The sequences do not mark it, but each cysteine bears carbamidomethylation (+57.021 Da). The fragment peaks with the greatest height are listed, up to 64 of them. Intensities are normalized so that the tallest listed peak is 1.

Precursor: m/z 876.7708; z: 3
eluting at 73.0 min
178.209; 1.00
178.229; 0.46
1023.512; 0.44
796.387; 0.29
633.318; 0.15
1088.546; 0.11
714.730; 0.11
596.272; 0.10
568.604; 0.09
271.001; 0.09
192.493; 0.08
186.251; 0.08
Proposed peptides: {"LQTMKEELDFQK(+114.04)NIYSEELR": 0.50, "LQTMK(+114.04)EELDFQKNIYSEELR": 0.10}
The peaks do not settle the modification site.
Neutral mass: 2627.291 Da
Fragment assignments (top candidate):
178.209; 1.00 = ?
178.229; 0.46 = ?
1023.512; 0.44 = y(8)
796.387; 0.29 = y(6)
633.318; 0.15 = y(5)
1088.546; 0.11 = b(9)
714.730; 0.11 = ?
596.272; 0.10 = ?
568.604; 0.09 = ?
271.001; 0.09 = ?
192.493; 0.08 = ?
186.251; 0.08 = ?

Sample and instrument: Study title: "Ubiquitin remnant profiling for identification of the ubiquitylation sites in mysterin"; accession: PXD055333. Sample origin: Homo sapiens. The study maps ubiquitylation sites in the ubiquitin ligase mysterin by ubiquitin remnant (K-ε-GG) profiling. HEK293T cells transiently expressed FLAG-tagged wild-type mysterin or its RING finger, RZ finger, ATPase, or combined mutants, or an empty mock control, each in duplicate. Sample details: strain: HEK293T; material: cells; extract: K-ε-GG ubiquitin remnant peptide enrichment. Peptides were produced with trypsin as the protease. Fragmentation was carried out by HCD, with Orbitrap Fusion Lumos as the instrument.